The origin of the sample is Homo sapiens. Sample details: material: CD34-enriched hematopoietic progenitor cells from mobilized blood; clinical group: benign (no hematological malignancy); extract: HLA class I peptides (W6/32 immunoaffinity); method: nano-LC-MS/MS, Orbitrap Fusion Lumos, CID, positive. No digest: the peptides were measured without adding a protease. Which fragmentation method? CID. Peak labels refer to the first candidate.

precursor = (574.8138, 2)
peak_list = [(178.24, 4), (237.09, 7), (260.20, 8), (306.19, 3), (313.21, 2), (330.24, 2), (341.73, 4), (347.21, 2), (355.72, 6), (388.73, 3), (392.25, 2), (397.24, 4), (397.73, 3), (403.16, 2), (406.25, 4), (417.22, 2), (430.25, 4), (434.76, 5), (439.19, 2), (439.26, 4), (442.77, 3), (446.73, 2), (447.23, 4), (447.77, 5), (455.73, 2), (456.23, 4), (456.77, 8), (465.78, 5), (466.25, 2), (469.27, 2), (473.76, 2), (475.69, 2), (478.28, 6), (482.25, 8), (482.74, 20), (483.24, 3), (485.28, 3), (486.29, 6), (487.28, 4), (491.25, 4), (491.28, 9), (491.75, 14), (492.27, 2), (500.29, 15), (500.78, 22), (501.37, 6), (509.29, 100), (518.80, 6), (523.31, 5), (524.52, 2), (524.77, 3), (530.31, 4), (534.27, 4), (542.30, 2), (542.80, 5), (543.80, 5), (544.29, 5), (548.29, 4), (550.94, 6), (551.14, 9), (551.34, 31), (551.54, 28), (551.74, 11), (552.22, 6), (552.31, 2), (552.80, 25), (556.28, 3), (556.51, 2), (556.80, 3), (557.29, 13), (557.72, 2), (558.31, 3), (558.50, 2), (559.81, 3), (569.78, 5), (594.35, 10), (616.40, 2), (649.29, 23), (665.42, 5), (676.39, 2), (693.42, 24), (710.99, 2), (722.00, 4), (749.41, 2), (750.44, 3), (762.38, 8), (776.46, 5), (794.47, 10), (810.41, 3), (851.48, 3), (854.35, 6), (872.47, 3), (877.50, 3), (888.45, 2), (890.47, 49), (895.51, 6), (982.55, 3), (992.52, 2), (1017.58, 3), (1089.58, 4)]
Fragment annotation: 237.09 y2 +SM; 439.19 y4 +TT; 992.52 y9; 313.21 b2 +RR; 306.19 b5^2 +NIA; 355.72 b6^2 +V; 406.25 b7^2 +T; 456.77 b8^2 +T; 500.29 b9^2 +S; 523.31 b4-NH3; 594.35 b5-NH3; 693.42 b6-NH3; 347.21 b6-NH3^2; 794.47 b7-NH3; 397.24 b7-H2O^2; 397.73 b7-NH3^2; 895.51 b8-NH3; 447.77 b8-H2O^2; 982.55 b9-NH3; 491.28 b9-H2O^2
Proposed peptides:
  RRNIAVTTSM [firm, 99%]
PTMs: none; Elemental formula: C46H85N17O15S; Mass error: -0.1 ppm; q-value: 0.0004; Source protein: Integrin alpha-L (ITGAL, P20701); Position in protein: 696-705; Residues the ladder does not order: N3-A5